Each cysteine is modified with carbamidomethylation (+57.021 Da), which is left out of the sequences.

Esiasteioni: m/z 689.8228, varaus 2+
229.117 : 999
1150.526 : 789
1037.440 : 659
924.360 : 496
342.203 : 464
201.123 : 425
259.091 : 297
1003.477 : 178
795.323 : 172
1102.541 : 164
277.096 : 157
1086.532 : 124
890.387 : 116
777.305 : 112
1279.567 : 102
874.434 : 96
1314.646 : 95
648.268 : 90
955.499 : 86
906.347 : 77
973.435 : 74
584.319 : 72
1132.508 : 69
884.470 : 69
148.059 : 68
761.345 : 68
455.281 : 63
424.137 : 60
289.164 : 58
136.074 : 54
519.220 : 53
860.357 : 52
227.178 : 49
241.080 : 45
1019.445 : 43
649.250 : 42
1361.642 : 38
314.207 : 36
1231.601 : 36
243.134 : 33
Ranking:
  VEIIEKGDAM[Oxidation]EE, confident
Molecular formula: C57H95N13O24S | Calculated monoisotopic mass: 1377.6334 Da | Share of listed intensity explained: 83% | From protein: Proteasome subunit beta (E6C27_scaffold131G001020, A0A5A7UDT6) | Protein positions: 262-273 | Organism: Cucumis melo | Order not shown by the fragments: K6-D8
Identified fragments: 148.059 is y1 | 201.123 is a2 | 229.117 is b2 | 243.134 is internal EI | 259.091 is y2-H2O | 314.207 is a3 | 342.203 is b3 | 424.137 is y3 | 455.281 is b4 | 519.220 is y9²⁺ | 584.319 is b5 | 777.305 is y7-H2O | 795.323 is y7 | 860.357 is y8-CH4SO | 884.470 is b8 | 906.347 is y8-H2O | 924.360 is y8 | 955.499 is b9 | 1019.445 is y9-H2O | 1037.440 is y9 | 1086.532 is y10-CH4SO | 1102.541 is b10 | 1132.508 is y10-H2O | 1150.526 is y10 | 1231.601 is b11 | 1279.567 is y11

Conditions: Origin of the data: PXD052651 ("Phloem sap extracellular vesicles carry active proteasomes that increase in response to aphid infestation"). The sample was taken from Cucumis melo var. momordica. Conditions of this sample: material: phloem sap extracellular vesicles. Protease used: trypsin. Measured on TripleTOF 5600.